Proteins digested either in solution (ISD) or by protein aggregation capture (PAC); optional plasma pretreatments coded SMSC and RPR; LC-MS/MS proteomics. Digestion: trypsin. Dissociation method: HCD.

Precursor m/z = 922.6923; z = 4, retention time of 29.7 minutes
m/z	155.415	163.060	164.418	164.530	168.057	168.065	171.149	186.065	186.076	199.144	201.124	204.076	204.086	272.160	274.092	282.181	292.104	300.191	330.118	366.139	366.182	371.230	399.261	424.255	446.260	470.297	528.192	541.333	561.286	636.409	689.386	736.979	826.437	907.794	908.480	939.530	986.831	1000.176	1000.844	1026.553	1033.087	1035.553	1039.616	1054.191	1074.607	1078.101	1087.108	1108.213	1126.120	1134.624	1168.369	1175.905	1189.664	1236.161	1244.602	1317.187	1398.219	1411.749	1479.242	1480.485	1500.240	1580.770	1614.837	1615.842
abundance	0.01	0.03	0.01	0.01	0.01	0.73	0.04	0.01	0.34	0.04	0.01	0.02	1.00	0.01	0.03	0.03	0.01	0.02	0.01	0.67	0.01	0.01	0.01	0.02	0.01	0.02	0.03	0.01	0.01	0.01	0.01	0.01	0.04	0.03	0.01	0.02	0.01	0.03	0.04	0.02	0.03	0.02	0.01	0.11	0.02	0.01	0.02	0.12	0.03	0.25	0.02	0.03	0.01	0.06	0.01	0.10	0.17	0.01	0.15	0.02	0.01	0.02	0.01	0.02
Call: VVTVAALGTNISIHKDEIGK plus an N-glycan near 1623 Da; its composition is open
Assignment confidence: 0.90
Precursor neutral mass: 3686.740 Da
Ion assignments: 446.26 = y4 | 561.29 = y5 +D | 689.39 = y6 +K | 826.44 = y7 +H | 939.53 = y8 +I | 1026.55 = y9 +S | 1411.75 = y13 | 199.14 = b2 +VV | 300.19 = b3 +T | 399.26 = b4 +V | 470.30 = b5 +A | 541.33 = b6 +A | 1039.62 = b11 | 282.18 = b3-H2O | 636.41 = b7-H2O | 171.15 = a2 | 168.07 = oxonium HexNAc-2H2O | 186.08 = oxonium HexNAc-H2O | 204.09 = oxonium HexNAc | 366.14 = oxonium HexHexNAc | 528.19 = oxonium Hex2HexNAc | 1033.09 = Y0 2+ | 1134.62 = Y1 2+ | 1236.16 = Y2 2+ | 1317.19 = Y3 2+ | 1398.22 = Y4 2+ | 1479.24 = Y5 2+ | 201.12 = int VT | 272.16 = int TVA | 371.23 = int VTVA